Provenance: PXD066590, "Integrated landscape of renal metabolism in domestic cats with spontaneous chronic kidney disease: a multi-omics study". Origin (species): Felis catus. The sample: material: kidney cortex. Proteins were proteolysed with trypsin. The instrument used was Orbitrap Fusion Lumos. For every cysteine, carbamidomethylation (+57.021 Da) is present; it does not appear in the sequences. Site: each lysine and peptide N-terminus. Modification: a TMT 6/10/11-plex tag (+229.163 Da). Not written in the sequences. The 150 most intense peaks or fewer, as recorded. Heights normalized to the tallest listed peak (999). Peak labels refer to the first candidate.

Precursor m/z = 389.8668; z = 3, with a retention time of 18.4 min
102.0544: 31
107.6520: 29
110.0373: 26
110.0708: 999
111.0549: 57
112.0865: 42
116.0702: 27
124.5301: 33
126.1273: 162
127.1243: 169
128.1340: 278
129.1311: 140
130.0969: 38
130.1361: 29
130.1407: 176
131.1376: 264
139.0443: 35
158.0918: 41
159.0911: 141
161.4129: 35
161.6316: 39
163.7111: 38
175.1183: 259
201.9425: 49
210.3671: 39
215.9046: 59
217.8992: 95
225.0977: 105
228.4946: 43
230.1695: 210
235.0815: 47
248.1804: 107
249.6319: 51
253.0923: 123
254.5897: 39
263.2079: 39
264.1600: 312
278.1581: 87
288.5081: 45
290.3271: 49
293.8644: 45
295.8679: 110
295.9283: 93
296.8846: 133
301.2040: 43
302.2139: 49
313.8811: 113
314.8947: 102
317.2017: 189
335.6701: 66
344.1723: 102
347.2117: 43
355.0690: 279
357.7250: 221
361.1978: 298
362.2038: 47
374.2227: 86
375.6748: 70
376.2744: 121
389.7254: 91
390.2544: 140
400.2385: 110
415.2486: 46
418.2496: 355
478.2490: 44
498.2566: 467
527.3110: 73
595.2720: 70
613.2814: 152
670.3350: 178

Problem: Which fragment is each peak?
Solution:
y_1 +R	175.1183
y_2 +W	361.1978
y_3 +H	498.2566
y_3^2	249.6319
y_4 +D	613.2814
y_5^2 +H	375.6748
b_1 +S	317.2017
b_2 +T	418.2496
b_3^2 +H	278.1581
b_4 +D	670.3350
b_4^2	335.6701
y_1-NH3	158.0918
y_2-NH3	344.1723
y_4-H2O	595.2720
b_2-H2O	400.2385
a_3	527.3110
internal-HD-CO	225.0977
internal-HD	253.0923
H immonium	110.0708
R-NH3 immonium	112.0865
W immonium	159.0911
whole tag	230.1695
tag reporter	126.1273
tag reporter	127.1243
tag reporter	128.1340
tag reporter	129.1311
tag reporter	130.1361
tag reporter	130.1407
tag reporter	131.1376
y_2 isotope	362.2038

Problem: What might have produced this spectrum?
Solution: STHDHWR 0.99

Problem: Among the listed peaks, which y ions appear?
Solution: y1, y2, y3, y4 and y5.